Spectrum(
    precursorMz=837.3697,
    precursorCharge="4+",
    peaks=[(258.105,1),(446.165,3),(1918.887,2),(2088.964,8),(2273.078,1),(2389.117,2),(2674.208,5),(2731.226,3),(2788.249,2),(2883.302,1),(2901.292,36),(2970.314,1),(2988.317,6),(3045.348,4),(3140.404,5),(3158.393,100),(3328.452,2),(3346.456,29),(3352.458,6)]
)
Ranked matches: no reliable match
Measured neutral mass: 3345.450 Da

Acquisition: The analysed material came from Mus musculus. Conditions of this sample: material: sperm from caudal epididymis; time: 8 weeks old; multiplexed genotypes: Tmem232 knockout and wild type. Proteins were cut into peptides with trypsin. The spectra were recorded on timsTOF Pro. Fragment m/z values are singly charged equivalents where a charge could be assigned, and as recorded otherwise.